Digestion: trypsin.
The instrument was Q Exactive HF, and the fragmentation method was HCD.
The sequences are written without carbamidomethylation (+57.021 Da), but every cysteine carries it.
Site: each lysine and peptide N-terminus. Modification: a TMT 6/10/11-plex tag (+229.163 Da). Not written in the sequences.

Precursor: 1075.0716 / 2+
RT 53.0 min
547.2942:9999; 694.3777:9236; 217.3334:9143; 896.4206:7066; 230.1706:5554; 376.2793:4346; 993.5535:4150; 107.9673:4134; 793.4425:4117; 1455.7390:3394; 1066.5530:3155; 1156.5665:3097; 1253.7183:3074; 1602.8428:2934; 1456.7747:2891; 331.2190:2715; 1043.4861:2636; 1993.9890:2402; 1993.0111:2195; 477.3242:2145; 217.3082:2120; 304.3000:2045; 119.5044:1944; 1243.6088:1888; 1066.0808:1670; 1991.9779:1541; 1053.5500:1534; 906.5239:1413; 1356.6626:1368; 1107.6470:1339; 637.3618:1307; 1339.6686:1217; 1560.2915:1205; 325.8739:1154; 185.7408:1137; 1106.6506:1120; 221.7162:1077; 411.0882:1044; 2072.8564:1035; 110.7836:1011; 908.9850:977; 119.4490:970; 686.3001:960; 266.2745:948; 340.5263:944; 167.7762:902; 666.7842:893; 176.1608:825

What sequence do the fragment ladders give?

At charge 2+, a precursor m/z of 1075.0716 gives a neutral mass of 2148.129 Da.

Stepping through the y ions from the C-terminus, beginning from water plus a proton (19.018):
y1 376.2793: +357.2615 = K(+229.16)
y2 477.3242: +101.0449 = T
y3 637.3618: +160.0376 = C(+57.02)
y4 694.3777: +57.0159 = G
y5 793.4425: +99.0648 = V
y6 906.5239: +113.0814 = L/I
y7 993.5535: +87.0296 = S
y8 1106.6506: +113.0971 = L/I
y9 1253.7183: +147.0677 = F
y(n) 1602.8428: +349.1245 = a gap that fits W + Y (order open)
What remains between the final y ion and the whole peptide (MH+)? 546.29 = a gap that fits M + W, after taking off the terminal +229.16 (order open)

Series: b; read from: N-terminus; start: a proton (1.007):
b1 331.2190: +330.2117 = T with the terminal +229.16
b3 547.2942: +216.0752 = a gap that fits D + T, or E + S (order open)
b(n) 896.4206: +349.1264 = a gap that fits W + Y (order open)
b(n) 1043.4861: +147.0655 = F
b(n) 1156.5665: +113.0804 = L/I
b(n) 1243.6088: +87.0423 = S

Combined: T<216.0752><349.1264>FLSLVGCTK. These steps give only the mass of each gap. Leu and Ile weigh the same, so both are written L.

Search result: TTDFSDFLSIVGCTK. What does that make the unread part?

Gap 216.0752 -> TD (216.075)
Gap 349.1264 -> FSD (349.127)
The peptide's calculated mass is 2148.118 Da.

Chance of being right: 99%
Annotated peaks: 230.1706: tag ion; 331.2190: b1; 376.2793: y1; 477.3242: y2; 547.2942: b3; 637.3618: y3; 694.3777: y4; 793.4425: y5; 896.4206: b6; 906.5239: y6; 993.5535: y7; 1043.4861: b7; 1066.0808: precursor-H2O^2; 1066.5530: precursor-NH3^2; 1106.6506: y8; 1107.6470: y8 iso1; 1156.5665: b8; 1243.6088: b9; 1253.7183: y9; 1356.6626: b10; 1455.7390: b11; 1602.8428: y12